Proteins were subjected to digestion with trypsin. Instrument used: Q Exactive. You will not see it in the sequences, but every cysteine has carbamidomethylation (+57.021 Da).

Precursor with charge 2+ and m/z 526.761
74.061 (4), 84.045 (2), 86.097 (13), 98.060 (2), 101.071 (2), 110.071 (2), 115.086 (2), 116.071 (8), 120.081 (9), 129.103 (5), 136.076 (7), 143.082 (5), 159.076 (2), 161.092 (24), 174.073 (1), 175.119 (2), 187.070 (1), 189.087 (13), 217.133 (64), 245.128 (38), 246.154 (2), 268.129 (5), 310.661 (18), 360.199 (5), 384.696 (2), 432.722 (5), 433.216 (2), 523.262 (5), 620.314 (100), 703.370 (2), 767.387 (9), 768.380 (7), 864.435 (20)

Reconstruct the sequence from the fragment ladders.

In neutral form, the 2+ precursor at m/z 526.761 has a mass of 1051.507 Da.

y ions, from the C-terminus, starting at water plus a proton (19.018):
y1 175.119: +156.101 = R
y2 246.154: +71.035 = A
y 360.199: +114.045 = possibly N, or G + G
y 523.262: +163.063 = Y
y 620.314: +97.052 = P
y 767.387: +147.073 = F
y 864.435: +97.048 = P
From the final y ion to the whole peptide (MH+): 188.08 = a gap that may be G + M, or S + T (this step gives no order)

Combined: <188.08>PFPY<114.045>AR. These steps give only the mass of each gap.

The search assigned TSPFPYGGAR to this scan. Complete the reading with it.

TS accounts for the 188.08 gap (calc. 188.080).
GG accounts for the 114.045 gap (calc. 114.043).
Calculated mass 1051.509 Da; observed 1051.507 Da.

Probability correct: 0.99
Peak annotations: a1+ (74.061), imm. F (120.081), imm. Y (136.076), a2+ (161.092), y1+ (175.119), b2+ (189.087), internal PF-CO (217.133), internal PF (245.128), y2+ (246.154), b3-H2O+ (268.129), y6++ (310.661), y4+ (360.199), y8++ (432.722), y5+ (523.262), y6+ (620.314), y7+ (767.387), y8+ (864.435)